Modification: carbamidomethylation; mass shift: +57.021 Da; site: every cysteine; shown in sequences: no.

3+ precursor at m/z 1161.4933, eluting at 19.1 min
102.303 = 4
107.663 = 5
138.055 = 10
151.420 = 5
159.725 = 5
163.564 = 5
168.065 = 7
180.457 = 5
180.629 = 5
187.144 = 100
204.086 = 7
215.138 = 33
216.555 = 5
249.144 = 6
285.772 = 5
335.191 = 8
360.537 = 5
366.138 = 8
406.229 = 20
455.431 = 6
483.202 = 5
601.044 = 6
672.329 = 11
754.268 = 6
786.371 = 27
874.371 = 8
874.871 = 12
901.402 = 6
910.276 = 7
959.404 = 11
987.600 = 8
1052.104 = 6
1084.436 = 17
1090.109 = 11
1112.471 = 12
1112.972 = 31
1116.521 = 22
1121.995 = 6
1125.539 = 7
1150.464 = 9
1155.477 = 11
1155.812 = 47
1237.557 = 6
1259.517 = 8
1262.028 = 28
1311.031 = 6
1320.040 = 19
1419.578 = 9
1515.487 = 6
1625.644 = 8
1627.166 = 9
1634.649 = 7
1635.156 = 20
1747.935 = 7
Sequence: TLNGGSDAQDGNQPQHN(+0.98)GESNEDSKDNHEASTK
Confidence: 0.50
Not ruled out: TLNGGSDAQDGN(+0.98)QPQHNGESNEDSKDNHEASTK [0.15]; TLNGGSDAQDGNQ(+0.98)PQHNGESNEDSKDNHEASTK [0.10]
Localization is not certain.
Measured neutral mass: 3481.458 Da
Fragment assignments, taking the likeliest candidate:
y3 335.191
y4 406.229
y6 672.329
y7 786.371
y8 901.402
y10 1116.521
y16++ 874.371
y20++ 1112.972
y24++ 1320.040
y26++ 1419.578
y31++ 1634.649
y31+++ 1090.109
b2 215.138
b10 959.404
y24-H2O++ 1311.031
y31-H2O++ 1625.644
a2 187.144
parent-H2O+++ 1155.477
parent-NH3+++ 1155.812
y16++ 13C 874.871
y31++ 13C 1635.156

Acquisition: The biological source of the sample is Homo sapiens. Recorded for this sample: method: strong cation exchange fractionation; extract: strong cation exchange peptide fraction; fraction: SCX fraction 3. Cleavage enzyme: trypsin. MS/MS fragmentation: HCD.